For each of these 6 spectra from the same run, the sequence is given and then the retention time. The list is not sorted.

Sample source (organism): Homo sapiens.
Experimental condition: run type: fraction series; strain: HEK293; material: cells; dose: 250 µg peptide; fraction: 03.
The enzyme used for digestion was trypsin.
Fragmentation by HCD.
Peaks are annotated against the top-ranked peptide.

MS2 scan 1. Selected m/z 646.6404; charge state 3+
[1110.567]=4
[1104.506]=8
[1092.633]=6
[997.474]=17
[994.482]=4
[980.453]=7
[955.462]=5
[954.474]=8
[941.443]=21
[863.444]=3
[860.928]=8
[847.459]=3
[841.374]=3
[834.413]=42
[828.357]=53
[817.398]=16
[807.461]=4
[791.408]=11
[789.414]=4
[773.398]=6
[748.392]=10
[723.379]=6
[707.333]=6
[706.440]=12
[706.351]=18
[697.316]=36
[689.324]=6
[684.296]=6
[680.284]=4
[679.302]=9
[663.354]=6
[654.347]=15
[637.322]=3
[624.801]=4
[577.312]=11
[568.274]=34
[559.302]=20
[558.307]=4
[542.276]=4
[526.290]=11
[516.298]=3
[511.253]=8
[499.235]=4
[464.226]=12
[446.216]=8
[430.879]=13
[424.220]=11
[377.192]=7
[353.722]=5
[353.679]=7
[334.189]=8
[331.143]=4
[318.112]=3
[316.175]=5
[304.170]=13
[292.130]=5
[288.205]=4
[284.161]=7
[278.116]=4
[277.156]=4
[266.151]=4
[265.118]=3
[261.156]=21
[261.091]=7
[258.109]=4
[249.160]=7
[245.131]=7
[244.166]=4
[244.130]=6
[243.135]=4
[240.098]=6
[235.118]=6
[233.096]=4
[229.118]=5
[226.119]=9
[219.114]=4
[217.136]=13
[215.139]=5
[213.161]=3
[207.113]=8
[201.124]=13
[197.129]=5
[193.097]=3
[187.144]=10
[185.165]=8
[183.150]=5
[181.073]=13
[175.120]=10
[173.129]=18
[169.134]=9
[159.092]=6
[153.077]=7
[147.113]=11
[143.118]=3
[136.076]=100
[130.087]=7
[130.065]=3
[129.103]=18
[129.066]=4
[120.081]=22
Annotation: 147.113 [y1 +K], 261.156 [y2 +N], 424.220 [y3 +Y], 511.253 [y4 +S], 568.274 [y5 +G], 697.316 [y6 +E], 828.357 [y7 +M], 941.443 [y8 +L], 1104.506 [y9 +Y], 181.073 [b1 +[Carbamyl]-H], 377.192 [b3 +PV], 464.226 [b4 +S], 577.312 [b5 +L], 706.351 [b6 +E], 353.679 [b6 2+], 834.413 [b7 +Q], 997.474 [b8 +Y], 1110.567 [b9 +L], 129.103 [y1-H2O], 130.087 [y1-NH3], 244.130 [y2-NH3], 679.302 [y6-H2O], 680.284 [y6-NH3], 446.216 [b4-H2O], 559.302 [b5-H2O], 980.453 [b8-NH3], 153.077 [a1], 169.134 [int(PV-CO)], 173.129 [int(SL-CO)], 197.129 [int(PV)], 201.124 [int(SL)], 215.139 [int(LE-CO)], 217.136 [int(LM-CO)], 233.096 [int(ME-CO)], 240.098 [int(EQ-H2O)], 243.135 [int(LE)], 245.131 [int(LM)], 249.160 [int(YL-CO)], 258.109 [int(EQ)], 261.091 [int(ME)], 266.151 [int(PVS-H2O)], 277.156 [int(YL)], 278.116 [int(YN)], 284.161 [int(PVS)], 292.130 [int(QY)], 318.112 [int(MEG)], 526.290 [int(PVSLE)], 654.347 [int(PVSLEQ)], 136.076 [imm Y]
Sequence: [Carbamyl]-HPVSLEQYLMEGSYNK
Certainty: confident
Eluted at 133.3 min

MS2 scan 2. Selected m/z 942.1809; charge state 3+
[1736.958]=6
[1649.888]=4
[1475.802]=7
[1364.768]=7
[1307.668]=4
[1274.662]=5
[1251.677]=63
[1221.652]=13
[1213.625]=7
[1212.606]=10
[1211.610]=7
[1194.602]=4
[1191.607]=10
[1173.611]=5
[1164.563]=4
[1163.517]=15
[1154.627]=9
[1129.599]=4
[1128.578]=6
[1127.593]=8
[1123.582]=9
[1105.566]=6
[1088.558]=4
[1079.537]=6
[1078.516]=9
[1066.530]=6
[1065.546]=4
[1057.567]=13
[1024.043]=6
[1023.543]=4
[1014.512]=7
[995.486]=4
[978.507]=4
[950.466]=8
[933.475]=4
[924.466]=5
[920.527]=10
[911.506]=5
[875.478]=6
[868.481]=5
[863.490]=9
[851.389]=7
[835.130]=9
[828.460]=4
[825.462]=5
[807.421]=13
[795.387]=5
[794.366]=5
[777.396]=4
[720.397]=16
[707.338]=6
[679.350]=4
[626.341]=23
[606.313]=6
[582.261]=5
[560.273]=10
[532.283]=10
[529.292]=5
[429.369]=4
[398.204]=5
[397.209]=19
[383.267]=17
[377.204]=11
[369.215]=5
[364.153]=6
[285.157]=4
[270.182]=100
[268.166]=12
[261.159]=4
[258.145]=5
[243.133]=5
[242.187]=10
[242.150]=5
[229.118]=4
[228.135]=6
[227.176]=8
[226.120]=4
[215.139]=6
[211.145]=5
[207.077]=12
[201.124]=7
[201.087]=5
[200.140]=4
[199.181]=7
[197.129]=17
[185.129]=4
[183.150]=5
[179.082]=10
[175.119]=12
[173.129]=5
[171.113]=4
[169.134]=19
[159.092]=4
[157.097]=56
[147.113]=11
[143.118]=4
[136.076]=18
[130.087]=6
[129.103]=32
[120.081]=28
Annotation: 147.113 [y1 +K], 377.204 [y3 +TE], 720.397 [y6 +PFV], 807.421 [y7 +S], 1057.567 [y9 +HL], 529.292 [y9 2+], 1154.627 [y10 +P], 1251.677 [y11 +P], 626.341 [y11 2+], 1364.768 [y12 +L], 868.481 [y16 2+], 1023.543 [y18 2+ +YF], 1123.582 [y20 2+ +AE], 1221.652 [y22 2+ +PV], 157.097 [b1 +[Carbamyl]-L], 270.182 [b2 +L], 383.267 [b3 +L], 130.087 [y1-NH3], 258.145 [y2-H2O], 606.313 [y5-NH3], 1475.802 [y13-NH3], 129.103 [a1], 242.187 [a2], 143.118 [int(VA-CO)], 169.134 [int(PV-CO)], 171.113 [int(VA)], 173.129 [int(LS-CO)], 183.150 [int(LP-CO)], 197.129 [int(PV)], 199.181 [int(LL-CO)], 200.140 [int(VQ-CO)], 201.087 [int(AE)], 201.124 [int(LS)], 211.145 [int(LP)], 227.176 [int(LL)], 228.135 [int(VQ)], 242.150 [int(QL)], 268.166 [int(PVA)], 285.157 [int(GVQ)], 364.153 [int(AEY)], 397.209 [int(PVAE)], 560.273 [int(PVAEY)], 707.338 [int(PVAEYF)], 120.081 [imm F], 136.076 [imm Y], 1024.043 [y18 2+ iso1]
Sequence: [Carbamyl]-LLLPVAEYFSGVQLPPHLSPFVTEK
Certainty: confident
Eluted at 207.2 min

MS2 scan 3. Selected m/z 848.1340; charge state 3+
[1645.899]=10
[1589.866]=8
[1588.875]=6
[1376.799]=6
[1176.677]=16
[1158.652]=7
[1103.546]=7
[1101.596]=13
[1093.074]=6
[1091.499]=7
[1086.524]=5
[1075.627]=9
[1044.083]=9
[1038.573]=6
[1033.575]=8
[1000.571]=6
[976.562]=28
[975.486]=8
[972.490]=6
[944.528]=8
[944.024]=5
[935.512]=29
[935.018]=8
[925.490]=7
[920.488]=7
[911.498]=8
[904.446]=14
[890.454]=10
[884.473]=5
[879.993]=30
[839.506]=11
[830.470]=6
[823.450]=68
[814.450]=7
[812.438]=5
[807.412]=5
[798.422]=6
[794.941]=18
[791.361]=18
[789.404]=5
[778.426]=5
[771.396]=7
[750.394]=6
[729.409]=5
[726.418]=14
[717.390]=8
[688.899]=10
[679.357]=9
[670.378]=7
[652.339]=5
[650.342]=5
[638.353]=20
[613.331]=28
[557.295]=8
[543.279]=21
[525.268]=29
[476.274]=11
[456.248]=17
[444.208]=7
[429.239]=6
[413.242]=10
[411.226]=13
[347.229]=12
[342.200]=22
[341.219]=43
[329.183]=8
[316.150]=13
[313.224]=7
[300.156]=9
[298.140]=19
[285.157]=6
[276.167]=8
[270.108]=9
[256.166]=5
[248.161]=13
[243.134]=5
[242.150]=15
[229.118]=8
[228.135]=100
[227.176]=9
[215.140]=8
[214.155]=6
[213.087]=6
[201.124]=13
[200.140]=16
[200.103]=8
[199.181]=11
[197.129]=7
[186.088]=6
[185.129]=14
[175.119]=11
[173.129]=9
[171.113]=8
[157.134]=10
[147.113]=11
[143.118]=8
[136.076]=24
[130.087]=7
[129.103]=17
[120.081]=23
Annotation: 147.113 [y1 +K], 248.161 [y2 +T], 347.229 [y3 +V], 476.274 [y4 +E], 613.331 [y5 +H], 726.418 [y6 +I], 839.506 [y7 +L], 976.562 [y8 +H], 1075.627 [y9 +V], 1176.677 [y10 +T], 1376.799 [y12 +SL], 688.899 [y12 2+], 1588.875 [y14 +PD], 794.941 [y14 2+], 1645.899 [y15 +G], 823.450 [y15 2+], 879.993 [y16 2+ +L], 944.024 [y17 2+ +Q], 1000.571 [y18 2+ +L], 1044.083 [y19 2+ +S], 1101.596 [y20 2+ +D], 228.135 [b2 +[Carbamyl]-AL], 341.219 [b3 +L], 456.248 [b4 +D], 543.279 [b5 +S], 129.103 [y1-H2O], 130.087 [y1-NH3], 814.450 [y15-H2O 2+], 935.018 [y17-H2O 2+], 935.512 [y17-NH3 2+], 1093.074 [y20-NH3 2+], 525.268 [b5-H2O], 638.353 [b6-H2O], 1033.575 [b10-H2O], 200.140 [a2], 313.224 [a3], 143.118 [int(LG-CO)], 171.113 [int(LG)], 173.129 [int(SL-CO)], 197.129 [int(LT-H2O)], 199.181 [int(LL-CO)], 201.124 [int(SL)], 213.087 [int(PD)], 214.155 [int(LQ-CO)], 215.140 [int(LT)], 227.176 [int(LL)], 229.118 [int(LD)], 242.150 [int(LQ)], 270.108 [int(GPD)], 298.140 [int(LDS-H2O)], 316.150 [int(LDS)], 329.183 [int(SLQ)], 429.239 [int(LLDS)], 444.208 [int(DSLQ)], 944.528 [y17 2+ iso1], 1589.866 [y14 iso1]
Sequence: [Carbamyl]-ALLDSLQLGPDSLTVHLIHEVTK
Certainty: confident
Eluted at 196.7 min

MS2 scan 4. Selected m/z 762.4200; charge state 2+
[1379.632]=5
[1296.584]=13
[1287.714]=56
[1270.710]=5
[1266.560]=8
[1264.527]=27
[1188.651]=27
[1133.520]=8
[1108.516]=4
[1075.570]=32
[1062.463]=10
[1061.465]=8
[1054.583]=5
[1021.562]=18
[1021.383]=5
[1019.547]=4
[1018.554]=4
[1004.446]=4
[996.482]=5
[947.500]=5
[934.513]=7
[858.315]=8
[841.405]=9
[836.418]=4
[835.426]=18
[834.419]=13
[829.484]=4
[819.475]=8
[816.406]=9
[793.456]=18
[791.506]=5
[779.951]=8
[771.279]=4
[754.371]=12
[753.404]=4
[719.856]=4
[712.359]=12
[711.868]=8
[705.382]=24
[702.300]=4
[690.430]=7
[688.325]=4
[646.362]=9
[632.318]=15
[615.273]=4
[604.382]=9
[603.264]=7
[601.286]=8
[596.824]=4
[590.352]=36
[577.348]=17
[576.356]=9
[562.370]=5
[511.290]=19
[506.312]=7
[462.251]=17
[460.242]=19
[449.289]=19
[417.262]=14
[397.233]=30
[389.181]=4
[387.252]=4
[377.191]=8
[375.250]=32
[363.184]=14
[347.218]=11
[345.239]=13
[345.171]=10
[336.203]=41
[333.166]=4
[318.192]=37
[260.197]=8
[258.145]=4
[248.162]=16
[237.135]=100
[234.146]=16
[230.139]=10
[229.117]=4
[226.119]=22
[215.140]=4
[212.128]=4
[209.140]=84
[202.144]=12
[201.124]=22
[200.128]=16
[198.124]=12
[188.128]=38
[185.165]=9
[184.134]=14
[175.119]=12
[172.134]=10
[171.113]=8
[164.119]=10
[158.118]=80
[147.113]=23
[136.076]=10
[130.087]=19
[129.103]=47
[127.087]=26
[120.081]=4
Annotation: 147.113 [y1 +K], 234.146 [y2 +S], 363.184 [y3 +E], 462.251 [y4 +V], 590.352 [y5 +K], 705.382 [y6 +N[Deamidated]], 834.419 [y7 +E], 947.500 [y8 +I], 1018.554 [y9 +A], 1075.570 [y10 +G], 1188.651 [y11 +L], 1287.714 [y12 +V], 237.135 [b2 +HV], 336.203 [b3 +V], 449.289 [b4 +L], 506.312 [b5 +G], 577.348 [b6 +A], 690.430 [b7 +I], 819.475 [b8 +E], 934.513 [b9 +N[Deamidated]], 129.103 [y1-H2O], 130.087 [y1-NH3], 345.171 [y3-H2O], 816.406 [y7-H2O], 1270.710 [y12-NH3], 318.192 [b3-H2O], 209.140 [a2], 171.113 [int(LG)], 201.124 [int(VE-CO)], 229.117 [int(VE)]
Sequence: HVVLGAIEN[Deamidated]KVESK
Certainty: probable
Eluted at 49.5 min

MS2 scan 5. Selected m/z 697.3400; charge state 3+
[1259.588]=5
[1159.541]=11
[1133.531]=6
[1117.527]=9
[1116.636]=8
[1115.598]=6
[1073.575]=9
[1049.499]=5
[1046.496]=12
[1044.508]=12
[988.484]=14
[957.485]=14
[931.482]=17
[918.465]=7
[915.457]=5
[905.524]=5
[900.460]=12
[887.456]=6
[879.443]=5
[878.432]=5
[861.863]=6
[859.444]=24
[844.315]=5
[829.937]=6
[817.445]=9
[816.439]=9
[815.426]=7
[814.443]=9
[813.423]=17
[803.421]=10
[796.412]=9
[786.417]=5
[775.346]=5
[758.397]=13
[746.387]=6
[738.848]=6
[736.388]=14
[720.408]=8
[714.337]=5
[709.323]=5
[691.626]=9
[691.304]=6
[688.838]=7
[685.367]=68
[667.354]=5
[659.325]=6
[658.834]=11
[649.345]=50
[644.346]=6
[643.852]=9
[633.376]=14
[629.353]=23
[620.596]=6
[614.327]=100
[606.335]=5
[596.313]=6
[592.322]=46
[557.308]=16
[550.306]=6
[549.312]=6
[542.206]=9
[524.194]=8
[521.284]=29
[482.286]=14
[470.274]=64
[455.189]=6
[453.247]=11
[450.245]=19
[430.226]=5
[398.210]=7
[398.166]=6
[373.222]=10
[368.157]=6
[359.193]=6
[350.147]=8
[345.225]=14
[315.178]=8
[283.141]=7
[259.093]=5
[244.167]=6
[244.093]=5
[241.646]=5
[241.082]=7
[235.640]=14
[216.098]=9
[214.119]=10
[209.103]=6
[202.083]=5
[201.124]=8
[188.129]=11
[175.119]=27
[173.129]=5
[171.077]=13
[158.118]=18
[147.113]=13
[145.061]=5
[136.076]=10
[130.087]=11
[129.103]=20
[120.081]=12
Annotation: 175.119 [y1 +R], 373.222 [y3 +PT], 470.274 [y4 +P], 235.640 [y4 2+], 557.308 [y5 +S], 614.327 [y6 +G], 685.367 [y7 +A], 813.423 [y8 +Q], 900.460 [y9 +S], 957.485 [y10 +G], 1044.508 [y11 +S], 1159.541 [y12 +D], 214.119 [b2 +[Carbamyl]-GL], 450.245 [b4 +VH], 521.284 [b5 +A], 592.322 [b6 +A], 649.345 [b7 +G], 746.387 [b8 +P], 803.421 [b9 +G], 931.482 [b10 +Q], 1046.496 [b11 +D], 1133.531 [b12 +S], 738.848 [b16 2+], 453.247 [y4-NH3], 596.313 [y6-H2O], 667.354 [y7-H2O], 398.210 [y8-H2O 2+], 1259.588 [b14-H2O], 145.061 [int(SG)], 209.103 [int(HA)], 216.098 [int(SQ)], 244.093 [int(QD)], 283.141 [int(PGQ)], 398.166 [int(PGQD)]
Sequence: [Carbamyl]-GLVHAAGPGQDSGSQAGSPPTR
Certainty: confident
Eluted at 56.5 min

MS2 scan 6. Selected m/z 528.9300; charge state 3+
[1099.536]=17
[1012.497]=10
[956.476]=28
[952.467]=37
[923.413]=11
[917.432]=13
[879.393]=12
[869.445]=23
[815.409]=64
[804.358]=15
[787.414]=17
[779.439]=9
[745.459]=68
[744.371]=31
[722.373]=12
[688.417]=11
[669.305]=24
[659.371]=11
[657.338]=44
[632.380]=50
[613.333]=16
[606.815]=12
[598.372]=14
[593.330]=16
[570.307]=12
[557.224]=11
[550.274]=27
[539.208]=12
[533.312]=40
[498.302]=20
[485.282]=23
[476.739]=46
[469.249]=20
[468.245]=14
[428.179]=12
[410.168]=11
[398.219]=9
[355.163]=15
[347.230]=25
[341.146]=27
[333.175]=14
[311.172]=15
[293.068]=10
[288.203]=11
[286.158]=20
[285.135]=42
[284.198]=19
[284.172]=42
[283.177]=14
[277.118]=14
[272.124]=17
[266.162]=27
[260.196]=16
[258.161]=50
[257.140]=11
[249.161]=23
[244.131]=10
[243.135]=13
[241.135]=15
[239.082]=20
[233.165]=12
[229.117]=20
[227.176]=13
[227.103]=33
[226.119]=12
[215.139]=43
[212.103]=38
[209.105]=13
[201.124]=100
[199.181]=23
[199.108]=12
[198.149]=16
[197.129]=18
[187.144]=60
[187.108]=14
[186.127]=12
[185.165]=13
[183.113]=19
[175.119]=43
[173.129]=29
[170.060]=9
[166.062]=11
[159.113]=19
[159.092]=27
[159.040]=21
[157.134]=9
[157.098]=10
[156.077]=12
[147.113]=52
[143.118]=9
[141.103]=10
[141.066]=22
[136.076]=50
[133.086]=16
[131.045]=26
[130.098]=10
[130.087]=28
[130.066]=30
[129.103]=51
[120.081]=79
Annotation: 147.113 [y1 +K], 284.172 [y2 +H], 498.302 [y4 +TL], 613.333 [y5 +D], 744.371 [y6 +M], 815.409 [y7 +A], 952.467 [y8 +H], 476.739 [y8 2+], 1099.536 [y9 +F], 550.274 [y9 2+], 606.815 [y10 2+ +L], 657.338 [y11 2+ +T], 159.040 [b1 +[Carbamyl]-D], 272.124 [b2 +I], 129.103 [y1-H2O], 130.087 [y1-NH3], 266.162 [y2-H2O], 355.163 [b3-H2O], 468.245 [b4-H2O], 131.045 [a1], 244.131 [a2], 398.219 [int(LFH)], 120.081 [imm F]
Sequence: [Carbamyl]-DITLFHAMDTLHK
Certainty: confident
Eluted at 129.1 min